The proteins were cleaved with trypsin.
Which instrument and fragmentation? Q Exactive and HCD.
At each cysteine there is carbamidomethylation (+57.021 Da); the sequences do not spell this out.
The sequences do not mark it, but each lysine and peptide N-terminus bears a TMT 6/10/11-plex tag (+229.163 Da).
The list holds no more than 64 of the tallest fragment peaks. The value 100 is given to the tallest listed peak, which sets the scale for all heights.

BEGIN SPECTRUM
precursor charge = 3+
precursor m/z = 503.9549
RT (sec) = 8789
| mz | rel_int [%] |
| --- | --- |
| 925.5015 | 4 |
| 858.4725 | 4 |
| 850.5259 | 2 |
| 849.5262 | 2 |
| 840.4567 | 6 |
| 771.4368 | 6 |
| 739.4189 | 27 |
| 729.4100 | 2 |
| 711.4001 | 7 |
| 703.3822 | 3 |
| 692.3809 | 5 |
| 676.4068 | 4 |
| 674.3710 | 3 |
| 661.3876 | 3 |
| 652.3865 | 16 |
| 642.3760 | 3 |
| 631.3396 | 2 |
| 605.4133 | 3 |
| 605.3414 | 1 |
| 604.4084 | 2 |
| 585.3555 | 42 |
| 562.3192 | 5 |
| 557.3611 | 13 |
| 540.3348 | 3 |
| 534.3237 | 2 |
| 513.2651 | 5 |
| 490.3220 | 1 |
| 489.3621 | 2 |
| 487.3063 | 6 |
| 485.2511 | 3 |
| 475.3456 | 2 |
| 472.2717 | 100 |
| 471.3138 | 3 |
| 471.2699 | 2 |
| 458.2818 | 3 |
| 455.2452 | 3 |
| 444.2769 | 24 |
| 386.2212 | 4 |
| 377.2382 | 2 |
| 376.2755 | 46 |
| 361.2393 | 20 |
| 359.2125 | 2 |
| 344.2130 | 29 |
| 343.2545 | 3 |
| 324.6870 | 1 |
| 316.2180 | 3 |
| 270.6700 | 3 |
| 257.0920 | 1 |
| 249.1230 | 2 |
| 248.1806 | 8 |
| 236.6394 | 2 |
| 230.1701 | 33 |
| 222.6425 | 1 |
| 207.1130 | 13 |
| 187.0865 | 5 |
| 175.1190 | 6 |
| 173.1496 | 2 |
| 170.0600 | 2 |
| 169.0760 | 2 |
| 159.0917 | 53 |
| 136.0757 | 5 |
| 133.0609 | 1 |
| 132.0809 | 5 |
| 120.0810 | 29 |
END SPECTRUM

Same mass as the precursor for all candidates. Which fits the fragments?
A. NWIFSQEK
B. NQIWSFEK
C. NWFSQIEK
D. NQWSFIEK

B. In terms of matched b and y ions, the counts are 2 for A, 9 for B, 2 for C and 3 for D.

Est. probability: 99%
Peaks accounted for:
m/z 376.28: y1
m/z 652.39: y3
m/z 739.42: y4
m/z 925.50: y5
m/z 344.21: b1
m/z 472.27: b2
m/z 585.36: b3
m/z 771.44: b4
m/z 858.47: b5
m/z 487.31: y2-H2O
m/z 455.25: b2-NH3
m/z 840.46: b5-H2O
m/z 316.22: a1
m/z 444.28: a2
m/z 557.36: a3
m/z 120.08: imm. F
m/z 159.09: imm. W
m/z 230.17: whole tag